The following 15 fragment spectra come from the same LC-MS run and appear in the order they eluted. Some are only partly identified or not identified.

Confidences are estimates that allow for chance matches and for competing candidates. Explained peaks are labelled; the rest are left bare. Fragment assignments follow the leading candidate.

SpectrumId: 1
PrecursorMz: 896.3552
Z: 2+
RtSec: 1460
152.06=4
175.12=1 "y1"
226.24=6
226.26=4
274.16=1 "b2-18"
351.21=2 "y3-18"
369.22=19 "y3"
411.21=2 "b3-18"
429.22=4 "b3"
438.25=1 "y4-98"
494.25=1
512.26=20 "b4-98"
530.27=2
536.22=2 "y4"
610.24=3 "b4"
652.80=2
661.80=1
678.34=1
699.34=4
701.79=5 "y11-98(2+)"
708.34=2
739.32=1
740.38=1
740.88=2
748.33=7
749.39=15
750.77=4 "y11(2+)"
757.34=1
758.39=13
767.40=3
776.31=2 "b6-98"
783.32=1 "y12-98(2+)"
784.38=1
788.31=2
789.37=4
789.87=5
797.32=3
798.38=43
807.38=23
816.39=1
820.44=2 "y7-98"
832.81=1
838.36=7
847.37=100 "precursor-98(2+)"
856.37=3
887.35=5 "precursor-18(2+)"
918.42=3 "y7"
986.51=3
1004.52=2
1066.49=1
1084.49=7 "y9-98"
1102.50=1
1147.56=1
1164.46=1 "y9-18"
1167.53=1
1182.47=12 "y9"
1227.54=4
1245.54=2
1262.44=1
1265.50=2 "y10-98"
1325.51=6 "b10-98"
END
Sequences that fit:
1. KYHT(ph)PS(ph)PERS(ph)PPR, 0.99
Modified residues: phosphorylation on T4, phosphorylation on S6 and phosphorylation on S10
Precursor mass error: +0.8 ppm
Bond coverage: 7 of 12
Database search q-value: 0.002

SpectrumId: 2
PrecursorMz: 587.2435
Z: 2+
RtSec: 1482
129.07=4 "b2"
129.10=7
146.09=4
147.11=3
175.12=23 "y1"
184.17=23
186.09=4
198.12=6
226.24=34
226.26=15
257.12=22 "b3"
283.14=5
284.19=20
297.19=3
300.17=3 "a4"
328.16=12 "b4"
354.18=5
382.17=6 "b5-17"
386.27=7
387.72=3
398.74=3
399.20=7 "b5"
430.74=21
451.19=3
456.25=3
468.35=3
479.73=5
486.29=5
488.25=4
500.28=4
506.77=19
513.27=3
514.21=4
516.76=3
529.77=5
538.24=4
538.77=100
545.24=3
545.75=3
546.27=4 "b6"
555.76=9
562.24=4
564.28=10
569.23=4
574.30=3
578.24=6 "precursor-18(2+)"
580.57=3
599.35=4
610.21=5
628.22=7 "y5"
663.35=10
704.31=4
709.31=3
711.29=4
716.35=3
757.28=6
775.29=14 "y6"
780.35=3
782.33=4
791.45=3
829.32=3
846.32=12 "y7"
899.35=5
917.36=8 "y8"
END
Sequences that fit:
1. AGQAAFGNMC(triox)R, 0.85
2. none of these, 0.15
Modified residues: trioxidation on C10
Precursor mass error: +1.8 ppm
Bond coverage: 6 of 10
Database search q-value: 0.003

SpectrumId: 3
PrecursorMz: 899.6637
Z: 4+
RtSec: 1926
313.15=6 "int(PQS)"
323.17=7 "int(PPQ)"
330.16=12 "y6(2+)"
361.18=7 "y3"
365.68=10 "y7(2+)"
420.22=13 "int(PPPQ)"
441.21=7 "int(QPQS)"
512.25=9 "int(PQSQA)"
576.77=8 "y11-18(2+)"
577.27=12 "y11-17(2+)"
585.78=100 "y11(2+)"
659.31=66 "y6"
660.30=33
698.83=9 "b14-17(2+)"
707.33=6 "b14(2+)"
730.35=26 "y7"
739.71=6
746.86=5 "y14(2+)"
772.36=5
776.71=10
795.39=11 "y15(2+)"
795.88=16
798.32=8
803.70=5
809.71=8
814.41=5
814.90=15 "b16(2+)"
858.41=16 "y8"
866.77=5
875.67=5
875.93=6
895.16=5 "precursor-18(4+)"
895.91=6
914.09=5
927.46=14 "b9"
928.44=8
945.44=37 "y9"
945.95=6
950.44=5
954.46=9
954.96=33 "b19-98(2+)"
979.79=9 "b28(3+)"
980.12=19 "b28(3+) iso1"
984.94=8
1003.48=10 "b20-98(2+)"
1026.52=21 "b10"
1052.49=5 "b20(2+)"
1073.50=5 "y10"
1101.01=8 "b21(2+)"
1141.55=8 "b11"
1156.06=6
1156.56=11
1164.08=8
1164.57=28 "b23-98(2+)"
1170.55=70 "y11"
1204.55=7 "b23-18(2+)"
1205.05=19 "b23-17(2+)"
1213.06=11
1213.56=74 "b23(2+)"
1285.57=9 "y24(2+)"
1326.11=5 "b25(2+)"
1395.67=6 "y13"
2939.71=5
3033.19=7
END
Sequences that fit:
1. KPVQSENGSVN(deam)GNTSKPNS(ph)PPPQPQSQAPSNGER, 0.90
Modified residues: deamidation on N11 and phosphorylation on S19
Precursor mass error: -2.2 ppm
Bond coverage: 15 of 33
Organism: Arabidopsis thaliana

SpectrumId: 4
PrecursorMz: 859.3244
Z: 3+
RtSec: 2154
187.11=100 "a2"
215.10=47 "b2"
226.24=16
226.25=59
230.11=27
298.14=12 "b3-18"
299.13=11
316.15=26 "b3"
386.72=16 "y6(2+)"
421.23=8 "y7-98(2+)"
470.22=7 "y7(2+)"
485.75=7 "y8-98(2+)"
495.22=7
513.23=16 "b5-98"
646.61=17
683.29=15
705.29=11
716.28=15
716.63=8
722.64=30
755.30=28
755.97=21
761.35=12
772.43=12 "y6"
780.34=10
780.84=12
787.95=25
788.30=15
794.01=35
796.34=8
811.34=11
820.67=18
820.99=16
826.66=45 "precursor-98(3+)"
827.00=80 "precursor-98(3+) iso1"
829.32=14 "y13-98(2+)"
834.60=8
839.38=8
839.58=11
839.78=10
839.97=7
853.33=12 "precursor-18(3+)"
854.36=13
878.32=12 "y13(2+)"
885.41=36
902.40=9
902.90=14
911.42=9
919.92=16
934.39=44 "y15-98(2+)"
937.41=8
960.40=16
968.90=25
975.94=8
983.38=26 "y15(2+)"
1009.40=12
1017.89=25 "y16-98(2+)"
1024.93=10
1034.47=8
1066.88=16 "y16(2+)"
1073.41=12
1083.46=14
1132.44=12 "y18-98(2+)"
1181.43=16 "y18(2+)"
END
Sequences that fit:
1. DVTQS(ph)PIS(ph)EDM(ox)EES(ph)PRDKEK, 0.90
Modified residues: phosphorylation on S5, phosphorylation on S8, oxidation on M11 and phosphorylation on S14
Precursor mass error: +1.5 ppm
Bond coverage: 7 of 19
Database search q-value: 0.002

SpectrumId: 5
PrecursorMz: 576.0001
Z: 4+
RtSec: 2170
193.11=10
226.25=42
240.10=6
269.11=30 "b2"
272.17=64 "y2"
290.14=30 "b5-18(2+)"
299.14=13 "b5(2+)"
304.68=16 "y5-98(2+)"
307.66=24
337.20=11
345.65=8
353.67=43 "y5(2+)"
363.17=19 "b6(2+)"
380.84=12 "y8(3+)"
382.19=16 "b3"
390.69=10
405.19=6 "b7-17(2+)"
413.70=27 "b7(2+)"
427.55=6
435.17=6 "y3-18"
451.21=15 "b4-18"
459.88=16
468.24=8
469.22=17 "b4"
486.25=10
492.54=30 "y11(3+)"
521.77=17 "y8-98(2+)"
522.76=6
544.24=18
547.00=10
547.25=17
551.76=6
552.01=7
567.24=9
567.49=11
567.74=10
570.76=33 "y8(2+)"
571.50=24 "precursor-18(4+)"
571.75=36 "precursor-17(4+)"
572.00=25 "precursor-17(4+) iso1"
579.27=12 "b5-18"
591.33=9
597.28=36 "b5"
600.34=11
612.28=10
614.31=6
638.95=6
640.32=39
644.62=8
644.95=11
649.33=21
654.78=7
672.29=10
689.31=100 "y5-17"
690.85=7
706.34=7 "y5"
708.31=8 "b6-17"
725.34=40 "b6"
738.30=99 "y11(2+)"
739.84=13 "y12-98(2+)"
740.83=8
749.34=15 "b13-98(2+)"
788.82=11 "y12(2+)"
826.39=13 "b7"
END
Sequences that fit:
1. HMLSQQTPGT(ph)PRT(ph)PRT(ph)PR, 0.98
Modified residues: phosphorylation on T10, phosphorylation on T13 and phosphorylation on T16
Precursor mass error: +1.1 ppm
Bond coverage: 9 of 17
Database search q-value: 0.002
Organism: Arabidopsis thaliana

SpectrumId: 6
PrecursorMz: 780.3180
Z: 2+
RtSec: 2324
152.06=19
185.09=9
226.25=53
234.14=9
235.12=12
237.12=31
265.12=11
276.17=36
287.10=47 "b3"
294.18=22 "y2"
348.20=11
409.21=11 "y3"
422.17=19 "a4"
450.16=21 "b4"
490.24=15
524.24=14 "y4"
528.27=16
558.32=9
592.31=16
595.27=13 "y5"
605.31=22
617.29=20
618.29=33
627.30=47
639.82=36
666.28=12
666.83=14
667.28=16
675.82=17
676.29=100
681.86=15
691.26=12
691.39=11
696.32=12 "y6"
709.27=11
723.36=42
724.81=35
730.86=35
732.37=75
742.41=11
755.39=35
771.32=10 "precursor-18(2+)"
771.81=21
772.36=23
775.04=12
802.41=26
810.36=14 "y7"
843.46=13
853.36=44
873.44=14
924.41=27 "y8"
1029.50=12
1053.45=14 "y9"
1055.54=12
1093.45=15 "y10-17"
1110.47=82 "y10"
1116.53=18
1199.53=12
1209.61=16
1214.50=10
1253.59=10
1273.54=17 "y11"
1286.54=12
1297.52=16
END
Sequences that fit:
1. N(deam)GNYGENNTADDFK, 0.90
2. NGN(deam)YGENNTADDFK, 0.10
Positional isomers that this scan does not fully resolve.
Modified residues: deamidation on N1
Precursor mass error: +2.7 ppm
Bond coverage: 10 of 13

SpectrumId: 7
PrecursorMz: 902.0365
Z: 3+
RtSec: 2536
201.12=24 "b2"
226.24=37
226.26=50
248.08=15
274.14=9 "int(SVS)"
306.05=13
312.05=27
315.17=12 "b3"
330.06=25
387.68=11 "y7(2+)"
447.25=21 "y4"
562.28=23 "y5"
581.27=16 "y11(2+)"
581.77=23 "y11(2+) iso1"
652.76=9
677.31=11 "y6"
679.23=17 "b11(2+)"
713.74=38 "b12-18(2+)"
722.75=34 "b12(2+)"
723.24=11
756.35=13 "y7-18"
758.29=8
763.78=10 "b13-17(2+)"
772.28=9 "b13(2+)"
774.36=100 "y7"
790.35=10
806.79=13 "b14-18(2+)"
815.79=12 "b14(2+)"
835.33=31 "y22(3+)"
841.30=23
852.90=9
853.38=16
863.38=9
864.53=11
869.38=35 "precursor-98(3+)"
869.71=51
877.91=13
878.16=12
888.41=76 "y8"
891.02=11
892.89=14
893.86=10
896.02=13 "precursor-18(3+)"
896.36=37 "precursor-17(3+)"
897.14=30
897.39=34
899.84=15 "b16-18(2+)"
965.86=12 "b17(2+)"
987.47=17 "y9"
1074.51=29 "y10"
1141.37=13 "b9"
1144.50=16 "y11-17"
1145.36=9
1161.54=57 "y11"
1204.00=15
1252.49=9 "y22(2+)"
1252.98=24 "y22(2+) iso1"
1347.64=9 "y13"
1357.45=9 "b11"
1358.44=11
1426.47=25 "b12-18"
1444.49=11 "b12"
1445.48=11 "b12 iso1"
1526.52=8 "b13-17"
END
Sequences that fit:
1. TVNY(ph)DSHDETDSVSSVNPDN(deam)GKDK, 0.80
2. none of these, 0.20

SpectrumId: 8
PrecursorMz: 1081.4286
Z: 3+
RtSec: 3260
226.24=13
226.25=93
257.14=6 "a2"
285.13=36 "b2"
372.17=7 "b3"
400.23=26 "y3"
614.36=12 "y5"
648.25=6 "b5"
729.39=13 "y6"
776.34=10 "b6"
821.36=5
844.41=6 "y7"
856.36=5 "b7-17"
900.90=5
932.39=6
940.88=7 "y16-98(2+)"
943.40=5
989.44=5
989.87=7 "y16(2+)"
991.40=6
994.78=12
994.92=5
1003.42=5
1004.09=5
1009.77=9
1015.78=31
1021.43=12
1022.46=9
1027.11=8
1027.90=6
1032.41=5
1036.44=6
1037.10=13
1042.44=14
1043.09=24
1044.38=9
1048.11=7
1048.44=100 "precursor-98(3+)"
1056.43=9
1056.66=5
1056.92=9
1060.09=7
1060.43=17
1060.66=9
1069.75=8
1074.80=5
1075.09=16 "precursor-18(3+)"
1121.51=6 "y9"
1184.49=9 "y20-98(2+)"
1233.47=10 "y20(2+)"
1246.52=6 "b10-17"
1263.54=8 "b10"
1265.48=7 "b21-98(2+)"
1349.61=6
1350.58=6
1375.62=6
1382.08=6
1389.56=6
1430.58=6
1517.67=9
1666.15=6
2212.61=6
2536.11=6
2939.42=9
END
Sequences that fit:
1. FHSM(ox)EKPQFDHQNS(ph)SGS(ph)NYDDLTPQR picked at isotope +1, 0.40
2. FHSM(ox)EKPQFDHQNS(ph)S(ph)GSNYDDLTPQR picked at isotope +1, 0.40
3. FHSM(ox)EKPQFDHQNSS(ph)GS(ph)NYDDLTPQR picked at isotope +1, 0.05
Positional isomers that this scan does not fully resolve.

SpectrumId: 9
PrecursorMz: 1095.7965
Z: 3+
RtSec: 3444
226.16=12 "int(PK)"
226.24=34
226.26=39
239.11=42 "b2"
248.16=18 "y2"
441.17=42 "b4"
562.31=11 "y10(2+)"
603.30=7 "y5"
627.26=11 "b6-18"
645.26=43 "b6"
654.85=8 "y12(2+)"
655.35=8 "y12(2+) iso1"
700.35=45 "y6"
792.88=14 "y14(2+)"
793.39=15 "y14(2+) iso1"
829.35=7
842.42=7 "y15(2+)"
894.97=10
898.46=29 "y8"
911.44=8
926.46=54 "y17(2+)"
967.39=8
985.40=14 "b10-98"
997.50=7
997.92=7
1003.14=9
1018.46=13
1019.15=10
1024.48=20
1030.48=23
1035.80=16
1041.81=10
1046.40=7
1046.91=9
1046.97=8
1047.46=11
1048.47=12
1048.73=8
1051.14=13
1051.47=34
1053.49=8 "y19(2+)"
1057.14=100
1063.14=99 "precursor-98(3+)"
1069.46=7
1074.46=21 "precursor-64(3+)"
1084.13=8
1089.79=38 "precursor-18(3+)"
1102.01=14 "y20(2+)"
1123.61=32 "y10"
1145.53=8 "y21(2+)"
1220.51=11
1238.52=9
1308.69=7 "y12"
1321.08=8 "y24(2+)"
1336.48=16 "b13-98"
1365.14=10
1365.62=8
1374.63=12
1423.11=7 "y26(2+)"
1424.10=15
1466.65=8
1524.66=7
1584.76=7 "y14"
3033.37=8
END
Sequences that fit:
1. HTSN(deam)GFPS(ph)SSPS(ph)SPAVM(ox)EGQPKPTPPEETK, 0.90
Modified residues: deamidation on N4, phosphorylation on S8, phosphorylation on S12 and oxidation on M17
Precursor mass error: +1.7 ppm
Bond coverage: 15 of 29

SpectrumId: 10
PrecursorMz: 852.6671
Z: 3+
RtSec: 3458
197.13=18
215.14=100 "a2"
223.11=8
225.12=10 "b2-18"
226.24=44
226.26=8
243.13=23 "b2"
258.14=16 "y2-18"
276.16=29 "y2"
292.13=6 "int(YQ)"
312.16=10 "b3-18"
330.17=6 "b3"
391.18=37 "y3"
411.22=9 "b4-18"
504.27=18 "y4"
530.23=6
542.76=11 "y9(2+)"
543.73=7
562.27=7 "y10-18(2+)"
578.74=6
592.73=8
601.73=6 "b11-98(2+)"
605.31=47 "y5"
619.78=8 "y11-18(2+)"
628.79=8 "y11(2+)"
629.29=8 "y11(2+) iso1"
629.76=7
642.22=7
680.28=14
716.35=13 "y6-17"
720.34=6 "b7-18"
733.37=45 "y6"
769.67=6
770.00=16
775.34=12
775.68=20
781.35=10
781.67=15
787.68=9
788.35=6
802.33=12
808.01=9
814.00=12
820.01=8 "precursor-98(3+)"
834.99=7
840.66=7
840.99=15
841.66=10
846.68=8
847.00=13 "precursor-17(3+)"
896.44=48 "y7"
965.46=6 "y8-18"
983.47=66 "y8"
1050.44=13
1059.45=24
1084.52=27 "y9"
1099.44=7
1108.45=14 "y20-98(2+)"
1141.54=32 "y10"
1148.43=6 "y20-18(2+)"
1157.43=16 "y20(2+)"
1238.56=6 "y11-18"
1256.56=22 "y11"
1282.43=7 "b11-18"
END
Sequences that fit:
1. EISVDHGS(ph)S(ph)NNN(deam)GTSYQTLDEK, 0.90
Modified residues: phosphorylation on S8, phosphorylation on S9 and deamidation on N12
Precursor mass error: +2.2 ppm
Bond coverage: 12 of 21
Organism: Arabidopsis thaliana

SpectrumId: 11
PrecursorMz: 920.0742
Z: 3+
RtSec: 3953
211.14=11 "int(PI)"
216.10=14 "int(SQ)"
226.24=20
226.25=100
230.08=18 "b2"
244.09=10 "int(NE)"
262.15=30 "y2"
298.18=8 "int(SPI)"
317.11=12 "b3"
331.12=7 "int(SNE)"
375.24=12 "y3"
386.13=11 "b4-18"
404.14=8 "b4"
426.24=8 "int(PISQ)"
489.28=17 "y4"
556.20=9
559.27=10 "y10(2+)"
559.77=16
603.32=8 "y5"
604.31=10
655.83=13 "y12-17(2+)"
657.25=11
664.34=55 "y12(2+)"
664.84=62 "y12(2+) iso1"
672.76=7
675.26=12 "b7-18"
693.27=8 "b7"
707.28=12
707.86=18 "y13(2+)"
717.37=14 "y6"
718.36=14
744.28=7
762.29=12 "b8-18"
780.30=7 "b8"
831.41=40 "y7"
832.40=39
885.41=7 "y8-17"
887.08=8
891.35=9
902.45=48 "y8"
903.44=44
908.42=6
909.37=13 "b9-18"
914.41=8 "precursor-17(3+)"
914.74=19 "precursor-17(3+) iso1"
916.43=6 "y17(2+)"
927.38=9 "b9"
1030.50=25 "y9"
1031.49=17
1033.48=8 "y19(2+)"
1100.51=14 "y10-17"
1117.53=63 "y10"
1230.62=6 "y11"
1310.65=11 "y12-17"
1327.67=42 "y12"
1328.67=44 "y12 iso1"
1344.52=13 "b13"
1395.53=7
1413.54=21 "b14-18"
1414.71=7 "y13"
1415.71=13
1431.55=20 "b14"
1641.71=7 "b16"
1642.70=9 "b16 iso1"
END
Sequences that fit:
1. N(deam)NSSSTTSFSSNESPISQANNNNLSR, 0.80
2. NN(deam)SSSTTSFSSNESPISQANNNNLSR, 0.20
Positional isomers that this scan does not fully resolve.

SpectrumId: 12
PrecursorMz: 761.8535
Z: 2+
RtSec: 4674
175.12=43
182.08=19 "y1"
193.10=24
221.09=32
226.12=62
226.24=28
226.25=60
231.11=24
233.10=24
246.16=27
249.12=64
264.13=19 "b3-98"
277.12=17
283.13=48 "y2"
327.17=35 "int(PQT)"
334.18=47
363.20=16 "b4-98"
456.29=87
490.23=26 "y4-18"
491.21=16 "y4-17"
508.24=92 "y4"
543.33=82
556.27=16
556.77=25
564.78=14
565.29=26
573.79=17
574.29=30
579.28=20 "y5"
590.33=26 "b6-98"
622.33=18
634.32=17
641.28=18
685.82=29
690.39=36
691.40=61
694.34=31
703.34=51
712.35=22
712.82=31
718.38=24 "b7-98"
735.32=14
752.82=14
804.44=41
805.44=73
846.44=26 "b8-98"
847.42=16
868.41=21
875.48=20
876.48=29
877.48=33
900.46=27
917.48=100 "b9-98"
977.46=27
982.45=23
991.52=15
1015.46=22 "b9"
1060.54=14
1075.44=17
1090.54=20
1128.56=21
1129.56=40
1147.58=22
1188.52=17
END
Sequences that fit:
1. S(ph)PPVNLQQAPQTY, 0.99
Modified residues: phosphorylation on S1
Precursor mass error: +3.9 ppm
Bond coverage: 4 of 12
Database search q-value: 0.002
Cleavage: one end was not made by the enzyme

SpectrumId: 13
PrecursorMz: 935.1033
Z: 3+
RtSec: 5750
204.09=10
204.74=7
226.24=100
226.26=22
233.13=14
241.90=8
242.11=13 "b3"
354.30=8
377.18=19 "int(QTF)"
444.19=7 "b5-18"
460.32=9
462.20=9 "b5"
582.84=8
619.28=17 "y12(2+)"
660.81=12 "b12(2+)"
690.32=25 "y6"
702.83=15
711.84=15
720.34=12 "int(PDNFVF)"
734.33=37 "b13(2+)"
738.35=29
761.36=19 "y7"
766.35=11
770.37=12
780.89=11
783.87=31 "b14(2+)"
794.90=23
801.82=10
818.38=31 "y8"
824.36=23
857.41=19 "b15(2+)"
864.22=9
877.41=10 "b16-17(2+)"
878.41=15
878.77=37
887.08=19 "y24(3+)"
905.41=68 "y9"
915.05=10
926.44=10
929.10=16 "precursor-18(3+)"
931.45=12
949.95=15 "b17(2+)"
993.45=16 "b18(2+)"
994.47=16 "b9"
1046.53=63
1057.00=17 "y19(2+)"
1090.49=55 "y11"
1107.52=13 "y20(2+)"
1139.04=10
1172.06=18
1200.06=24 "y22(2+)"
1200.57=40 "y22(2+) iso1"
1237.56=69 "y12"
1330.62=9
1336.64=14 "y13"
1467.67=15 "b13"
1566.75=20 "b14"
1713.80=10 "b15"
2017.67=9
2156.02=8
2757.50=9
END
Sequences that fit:
1. SGPYGQTFRPDNFVFGQSGAGN(deam)NWAK, 0.50
2. SGPYGQTFRPDNFVFGQSGAGNN(deam)WAK, 0.45
Positional isomers that this scan does not fully resolve.

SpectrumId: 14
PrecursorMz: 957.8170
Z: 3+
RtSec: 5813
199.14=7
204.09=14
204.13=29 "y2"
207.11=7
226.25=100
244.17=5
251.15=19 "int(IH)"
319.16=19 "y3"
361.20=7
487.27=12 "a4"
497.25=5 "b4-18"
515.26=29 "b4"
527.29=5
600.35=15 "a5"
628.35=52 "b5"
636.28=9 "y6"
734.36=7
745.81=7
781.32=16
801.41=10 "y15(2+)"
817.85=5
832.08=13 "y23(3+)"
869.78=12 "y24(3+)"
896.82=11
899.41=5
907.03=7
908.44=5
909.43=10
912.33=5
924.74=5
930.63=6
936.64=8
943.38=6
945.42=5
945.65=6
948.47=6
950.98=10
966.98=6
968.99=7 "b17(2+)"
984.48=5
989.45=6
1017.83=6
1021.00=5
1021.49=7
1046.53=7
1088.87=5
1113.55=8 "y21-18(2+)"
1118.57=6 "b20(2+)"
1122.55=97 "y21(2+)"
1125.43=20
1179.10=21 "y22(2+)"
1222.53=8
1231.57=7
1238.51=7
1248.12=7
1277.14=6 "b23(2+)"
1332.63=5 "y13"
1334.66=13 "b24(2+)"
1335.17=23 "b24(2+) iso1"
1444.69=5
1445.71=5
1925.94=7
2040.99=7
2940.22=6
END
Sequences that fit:
1. YTIHLPTDISEIRPGQDVTVTTDN(deam)GK, 0.90
Modified residues: deamidation on N24
Precursor mass error: -0.2 ppm
Bond coverage: 10 of 25
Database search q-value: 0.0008

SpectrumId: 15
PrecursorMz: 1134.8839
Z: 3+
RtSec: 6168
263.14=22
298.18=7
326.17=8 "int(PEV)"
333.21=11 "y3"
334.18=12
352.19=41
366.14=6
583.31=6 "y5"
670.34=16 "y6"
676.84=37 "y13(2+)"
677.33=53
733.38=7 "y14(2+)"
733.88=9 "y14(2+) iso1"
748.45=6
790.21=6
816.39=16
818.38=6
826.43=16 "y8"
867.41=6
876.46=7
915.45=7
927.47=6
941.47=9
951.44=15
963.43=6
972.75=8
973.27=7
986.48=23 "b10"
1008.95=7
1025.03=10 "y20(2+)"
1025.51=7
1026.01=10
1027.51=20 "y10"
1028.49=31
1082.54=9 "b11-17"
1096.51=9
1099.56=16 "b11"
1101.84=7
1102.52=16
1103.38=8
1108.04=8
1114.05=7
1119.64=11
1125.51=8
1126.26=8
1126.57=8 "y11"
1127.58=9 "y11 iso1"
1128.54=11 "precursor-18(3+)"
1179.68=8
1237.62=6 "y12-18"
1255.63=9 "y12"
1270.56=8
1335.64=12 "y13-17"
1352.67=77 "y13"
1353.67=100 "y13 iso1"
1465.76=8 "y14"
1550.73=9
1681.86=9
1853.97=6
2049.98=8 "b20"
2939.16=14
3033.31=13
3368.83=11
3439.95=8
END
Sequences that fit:
1. AIAEETNSGLLSS(ph)PVATSQLPEVSNGVSSYSVK picked at isotope +1, 0.75
2. AIAEETNSGLLS(ph)SPVATSQLPEVSNGVSSYSVK picked at isotope +1, 0.10
3. none of these, 0.15
Positional isomers that this scan does not fully resolve.

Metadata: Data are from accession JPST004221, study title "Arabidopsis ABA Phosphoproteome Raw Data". Organism of origin: Arabidopsis thaliana. The proteins were cleaved with trypsin. How were the spectra acquired? On Q Exactive, using HCD.